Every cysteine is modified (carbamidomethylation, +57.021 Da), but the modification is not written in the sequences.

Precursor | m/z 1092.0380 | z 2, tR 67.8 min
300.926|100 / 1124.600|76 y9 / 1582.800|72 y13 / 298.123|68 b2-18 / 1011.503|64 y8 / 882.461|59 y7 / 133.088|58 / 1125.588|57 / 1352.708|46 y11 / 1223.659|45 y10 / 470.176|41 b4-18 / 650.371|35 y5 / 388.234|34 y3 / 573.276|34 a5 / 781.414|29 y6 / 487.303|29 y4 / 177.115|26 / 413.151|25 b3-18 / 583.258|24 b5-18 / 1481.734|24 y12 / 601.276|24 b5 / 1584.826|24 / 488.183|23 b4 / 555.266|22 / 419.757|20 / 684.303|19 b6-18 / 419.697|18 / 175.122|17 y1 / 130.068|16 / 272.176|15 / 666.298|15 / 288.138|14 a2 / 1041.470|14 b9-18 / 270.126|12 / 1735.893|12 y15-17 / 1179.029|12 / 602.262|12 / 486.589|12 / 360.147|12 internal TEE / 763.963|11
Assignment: EWDGITEEVLETMYVNVR - near certain, 99%
PTMs: none
Elemental formula: C96H147N23O33S
Error: +16.6 ppm
Cleavages seen: 13 of 17
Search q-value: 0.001
From protein: L-lactate dehydrogenase (lctE, A0A1D2KFU4)
Residues the ladder does not order: E1-G4, N16-V17

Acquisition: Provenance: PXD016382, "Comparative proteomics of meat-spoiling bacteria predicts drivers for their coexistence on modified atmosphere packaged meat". Recorded for this sample: material: bacterial cells; medium: meat simulation medium; time: exponential growth phase. Proteins were subjected to digestion with trypsin. Note that the data were acquired on Q Exactive HF-X with HCD fragmentation.